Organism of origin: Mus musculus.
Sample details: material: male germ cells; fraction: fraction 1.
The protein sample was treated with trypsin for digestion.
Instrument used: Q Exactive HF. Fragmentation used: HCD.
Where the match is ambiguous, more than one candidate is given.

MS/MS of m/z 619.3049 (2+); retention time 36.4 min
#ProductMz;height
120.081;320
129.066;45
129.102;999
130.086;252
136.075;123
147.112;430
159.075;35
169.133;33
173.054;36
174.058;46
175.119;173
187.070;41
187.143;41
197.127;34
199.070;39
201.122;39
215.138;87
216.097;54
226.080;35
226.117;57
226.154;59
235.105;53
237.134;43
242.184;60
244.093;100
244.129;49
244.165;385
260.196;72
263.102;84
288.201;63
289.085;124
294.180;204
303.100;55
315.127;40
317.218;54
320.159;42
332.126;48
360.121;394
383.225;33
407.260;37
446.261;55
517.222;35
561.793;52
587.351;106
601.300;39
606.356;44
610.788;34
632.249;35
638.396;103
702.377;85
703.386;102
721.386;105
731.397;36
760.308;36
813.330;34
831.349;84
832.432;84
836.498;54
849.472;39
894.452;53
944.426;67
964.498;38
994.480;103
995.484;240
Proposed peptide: N[+0.9840]GTDKDAGALFK (confidence 99%)
Molecular formula: C53H84N14O20
Precursor mass error: -2.7 ppm
Intensity explained: 47%
Bonds covered: 10 of 11
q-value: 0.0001
Source protein: Caspase-7 (Casp7, P97864)
Protein positions: 88-99
Neutral mass: 1236.595 Da
Fragment ions: 147.112 (y1+) | 294.180 (y2+) | 407.260 (y3+) | 606.356 (y6+) | 721.386 (y7+) | 849.472 (y8+) | 964.498 (y9+) | 561.793 (y11++) | 173.054 (b2+) | 517.222 (b5+) | 632.249 (b6+) | 760.308 (b8+) | 831.349 (b9+) | 944.426 (b10+) | 129.102 (y1-H2O+) | 130.086 (y1-NH3+) | 703.386 (y7-H2O+) | 813.330 (b9-H2O+) | 610.788 (precursor-NH3++) | 244.093 (internal-DAG) | 315.127 (internal-DAGA) | 120.081 (immonium F)